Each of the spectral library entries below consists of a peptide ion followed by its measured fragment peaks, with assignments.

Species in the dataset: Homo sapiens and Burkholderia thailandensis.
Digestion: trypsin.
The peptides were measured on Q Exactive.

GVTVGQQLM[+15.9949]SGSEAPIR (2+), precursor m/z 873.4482
> {101.0710, 7} [Imm-Q]
> {129.1020, 22} [a2]
> {157.0970, 22} [b2]
> {173.1280, 19} [int(VT-CO)]
> {175.1190, 28} [y1]
> {186.0880, 12} [int(GQ)]
> {201.1230, 15} [int(VT)]
> {213.1240, 9}
> {240.1340, 68} [b3-H2O]
> {258.1450, 82} [b3]
> {285.1550, 10} [int(VGQ)]
> {297.1190, 5}
> {297.1560, 8}
> {311.2070, 17}
> {314.1460, 11} [int(GQQ)]
> {315.1650, 5}
> {329.2180, 9} [a4]
> {339.2030, 50} [b4-H2O]
> {357.2130, 13} [b4]
> {368.2290, 9} [y3-NH3]
> {385.2560, 100} [y3]
> {386.2020, 7} [int(TVGQ)]
> {396.2260, 10} [b5-H2O]
> {413.2130, 6} [int(VGQQ)]
> {414.2340, 8} [b5]
> {427.2290, 6} [int(GQQL)]
> {456.2930, 58} [y4]
> {524.2820, 12} [b6-H2O]
> {542.2940, 9} [b6]
> {585.3370, 14} [y5]
> {593.8000, 8} [y11-H2O++]
> {609.3330, 5}
> {652.3410, 8} [b7-H2O]
> {653.3310, 7} [b7-NH3]
> {657.8260, 13} [y12-H2O++]
> {667.3330, 5}
> {670.3530, 11} [b7]
> {672.3660, 15} [y6]
> {678.3250, 7}
> {686.8310, 12} [y13-NH3++]
> {695.3430, 10} [y13++]
> {729.3880, 40} [y7]
> {736.3660, 9} [y14-NH3++]
> {744.8770, 21} [y14++]
> {765.4250, 8} [b8-H2O]
> {783.4380, 8} [b8]
> {795.4040, 18} [y15++]
> {816.4210, 80} [y8]
> {864.4400, 9} [precursor-H2O++]
> {864.9380, 12} [precursor-NH3++]
> {899.4570, 29} [y9-CH4SO]
> {963.4570, 77} [y9]
> {1012.5420, 34} [y10-CH4SO]
> {1076.5420, 72} [y10]
> {1140.5980, 18} [y11-CH4SO]
> {1187.5811, 8} [y11-NH3]
> {1204.5990, 51} [y11]
> {1268.6591, 7} [y12-CH4SO]
> {1315.6250, 5} [y12-NH3]
> {1325.6801, 32} [y13-CH4SO]
> {1332.6620, 12} [y12]
> {1372.6639, 11} [y13-NH3]
> {1389.6801, 72} [y13]
> {1488.7460, 6} [y14]
Match probability: 99%

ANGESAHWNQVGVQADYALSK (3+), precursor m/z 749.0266
> {101.0710, 25} [Imm-Q]
> {110.0720, 9} [Imm-H]
> {129.1020, 29} [y1-H2O]
> {130.0650, 10}
> {136.0760, 15} [Imm-Y]
> {141.0660, 18}
> {147.1130, 10} [y1]
> {157.0970, 14} [int(VG)]
> {169.0610, 21} [b2-NH3]
> {186.0870, 36} [b2]
> {228.1340, 10} [int(QV)]
> {234.1450, 33} [y2]
> {243.1090, 13} [b3]
> {285.1560, 9} [int(QVG)]
> {315.1300, 8} [int(QAD)]
> {327.1290, 9}
> {347.2290, 21} [y3]
> {350.1340, 10} [int(ADY)]
> {355.1230, 7} [b4-NH3]
> {418.2660, 22} [y4]
> {421.1720, 10} [int(ADYA)]
> {439.2250, 23} [y8-H2O++]
> {475.6960, 11} [b9-NH3++]
> {482.2030, 8}
> {483.7130, 11}
> {484.2080, 15} [b9++]
> {492.7180, 15}
> {512.7160, 8}
> {530.7170, 11}
> {531.2140, 17}
> {532.2040, 14}
> {534.2530, 8}
> {539.2280, 15} [b10-H2O++]
> {539.7240, 30} [b10-NH3++]
> {548.2340, 27} [b10++]
> {566.2480, 8} [int(HWNQ)]
> {575.2580, 11}
> {575.7520, 7}
> {581.3300, 30} [y5]
> {589.2580, 8} [b11-NH3++]
> {617.7690, 9} [b12-NH3++]
> {626.2780, 8} [b12++]
> {667.2830, 10} [b7]
> {696.3570, 26} [y6]
> {705.3180, 8}
> {724.3120, 10}
> {726.9010, 13}
> {767.3940, 65} [y7]
> {853.3610, 9} [b8]
> {877.4440, 10} [y8-H2O]
> {878.4300, 28} [y8-NH3]
> {895.4530, 57} [y8]
> {910.3800, 10}
> {967.4020, 16} [b9]
> {994.5220, 15} [y9]
> {1030.5000, 12} [y19++]
> {1031.0000, 18} [y19++ iso1]
> {1034.5240, 7} [y10-NH3]
> {1051.5430, 100} [y10]
> {1078.4380, 11} [b10-NH3]
> {1095.4590, 28} [b10]
> {1150.6140, 12} [y11]
> {1194.5310, 9} [b11]
> {1251.5540, 13} [b12]
Match probability: 99%